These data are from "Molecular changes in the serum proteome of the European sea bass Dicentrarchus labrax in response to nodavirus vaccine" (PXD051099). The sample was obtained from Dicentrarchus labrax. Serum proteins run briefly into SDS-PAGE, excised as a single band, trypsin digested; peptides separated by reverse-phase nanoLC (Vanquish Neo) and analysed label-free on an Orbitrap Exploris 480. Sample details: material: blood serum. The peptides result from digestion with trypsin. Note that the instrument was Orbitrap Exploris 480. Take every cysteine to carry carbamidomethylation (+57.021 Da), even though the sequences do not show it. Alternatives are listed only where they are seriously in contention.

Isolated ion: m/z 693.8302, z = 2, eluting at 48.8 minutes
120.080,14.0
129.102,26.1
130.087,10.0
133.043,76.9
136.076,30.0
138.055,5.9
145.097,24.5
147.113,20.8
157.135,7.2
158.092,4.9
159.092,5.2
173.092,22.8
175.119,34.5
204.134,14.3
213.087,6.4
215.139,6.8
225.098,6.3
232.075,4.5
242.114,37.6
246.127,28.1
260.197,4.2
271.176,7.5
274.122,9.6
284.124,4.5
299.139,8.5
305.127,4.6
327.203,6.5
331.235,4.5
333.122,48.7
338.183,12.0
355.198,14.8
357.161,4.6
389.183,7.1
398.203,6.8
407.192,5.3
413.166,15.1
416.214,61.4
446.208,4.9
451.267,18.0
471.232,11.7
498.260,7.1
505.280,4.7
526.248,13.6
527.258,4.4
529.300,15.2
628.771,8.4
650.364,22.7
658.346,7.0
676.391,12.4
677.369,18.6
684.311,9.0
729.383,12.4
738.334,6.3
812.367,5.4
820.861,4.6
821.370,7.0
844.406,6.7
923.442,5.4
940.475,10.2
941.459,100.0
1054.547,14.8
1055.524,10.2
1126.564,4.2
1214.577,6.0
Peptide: TACLPDAQ[Deamidated]LPDGK (99%)
Theoretical neutral mass: 1385.6497 Da
Precursor error: -2.8 ppm
Intensity explained: 60%
Bond coverage: 10 of 12
What each peak is:
ion	m/z
y1+	147.113
y2+	204.134
y4+	416.214
y5+	529.300
y6+	658.346
y7+	729.383
y8+	844.406
y9+	941.459
y9++	471.232
y10+	1054.547
y11+	1214.577
b2+	173.092
b3+	333.122
b4+	446.208
y1-H2O+	129.102
y1-NH3+	130.087
y4-H2O+	398.203
y9-H2O+	923.442
a2+	145.097
a3+	305.127
PD internal	213.087
AC internal	232.075
CL-CO internal	246.127
CL internal	274.122
PDA internal	284.124
PDAQ[Deamidated] internal	413.166
PDAQ[Deamidated]L internal	526.248
immonium C(cam)	133.043